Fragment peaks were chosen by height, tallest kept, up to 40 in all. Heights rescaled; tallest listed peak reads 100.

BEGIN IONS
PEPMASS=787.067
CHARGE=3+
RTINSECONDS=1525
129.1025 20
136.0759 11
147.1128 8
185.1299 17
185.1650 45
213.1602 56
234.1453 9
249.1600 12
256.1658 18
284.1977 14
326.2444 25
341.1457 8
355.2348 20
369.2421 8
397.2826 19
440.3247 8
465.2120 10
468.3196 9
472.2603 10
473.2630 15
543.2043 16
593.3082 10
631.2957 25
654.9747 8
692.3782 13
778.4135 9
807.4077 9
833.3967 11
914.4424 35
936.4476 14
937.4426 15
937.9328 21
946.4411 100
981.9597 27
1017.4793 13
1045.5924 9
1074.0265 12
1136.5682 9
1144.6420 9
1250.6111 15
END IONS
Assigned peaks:
147.11	y1
465.21	y4
593.31	y5
692.38	y6
807.41	y7
936.45	y8
1136.57	y10
1250.61	y11
833.40	y15²⁺
946.44	y17²⁺
981.96	y18²⁺
1017.48	y19²⁺
1074.03	y20²⁺
213.16	b2
326.24	b3
397.28	b4
468.32	b5
129.10	y1-H2O
914.44	y17-CH4SO²⁺
937.44	y17-H2O²⁺
937.93	y17-NH3²⁺
185.17	a2
440.32	a5
185.13	int LA
256.17	int LAA
284.20	int VLA
341.15	int PEN
355.23	int VLAA
543.20	int PENSD
Sequence: LVLAAPENSDVNSIEDVKNGM[Oxidation]K (prob. 0.99)
Modifications: oxidation on M21; Molecular formula: C99H167N27O37S; Explained intensity: 83%; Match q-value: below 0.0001; From protein: ATP phosphoribosyltransferase (hisG, P60807); Location: 94-115; Neutral mass: 2358.179 Da; Residues whose order the peaks leave open: L1-V2, P6-E7, N8-V11, S13-I14, N19-M21

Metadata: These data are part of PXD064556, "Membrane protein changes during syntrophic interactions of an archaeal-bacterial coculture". Organisms in this study: Nitratidesulfovibrio vulgaris str. Hildenborough and Methanococcus maripaludis S2. Sample details: treatment: monoculture; material: whole cells; medium: CCMA medium, anaerobic, 37 °C; time: stationary phase. Proteolytic enzyme: trypsin. Peptides were fragmented with HCD and the spectra were recorded on Orbitrap Exploris 480.